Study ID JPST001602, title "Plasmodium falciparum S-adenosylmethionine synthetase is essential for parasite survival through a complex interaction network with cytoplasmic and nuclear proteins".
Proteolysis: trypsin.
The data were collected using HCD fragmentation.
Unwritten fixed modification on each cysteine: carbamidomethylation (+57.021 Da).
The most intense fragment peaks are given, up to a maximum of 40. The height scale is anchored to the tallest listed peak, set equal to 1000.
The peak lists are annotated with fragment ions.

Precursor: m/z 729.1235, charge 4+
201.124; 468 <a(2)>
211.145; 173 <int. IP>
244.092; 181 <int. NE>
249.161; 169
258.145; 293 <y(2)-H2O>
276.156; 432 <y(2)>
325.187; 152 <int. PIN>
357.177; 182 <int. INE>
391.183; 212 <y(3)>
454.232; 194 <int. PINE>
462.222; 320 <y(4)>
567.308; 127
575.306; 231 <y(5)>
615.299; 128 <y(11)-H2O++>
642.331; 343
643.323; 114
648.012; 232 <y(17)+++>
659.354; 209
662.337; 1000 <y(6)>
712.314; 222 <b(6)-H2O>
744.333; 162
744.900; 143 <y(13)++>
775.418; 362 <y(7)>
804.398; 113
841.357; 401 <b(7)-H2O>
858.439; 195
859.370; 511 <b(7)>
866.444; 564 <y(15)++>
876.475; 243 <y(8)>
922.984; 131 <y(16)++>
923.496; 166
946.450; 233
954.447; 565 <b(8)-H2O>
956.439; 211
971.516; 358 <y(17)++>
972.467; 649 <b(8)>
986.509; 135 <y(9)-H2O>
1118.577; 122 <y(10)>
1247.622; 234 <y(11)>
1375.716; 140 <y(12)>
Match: EVEDKEEIPINELKENQTISLADEK 0.99
PTMs: none | Mass error: +5.0 ppm | Explained intensity: 81% | Bond coverage: 15 of 24 | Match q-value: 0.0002 | Measured neutral mass: 2912.465 Da | Order not shown by the fragments: E1-E7, N11-E12, N16-Q17, E24-K25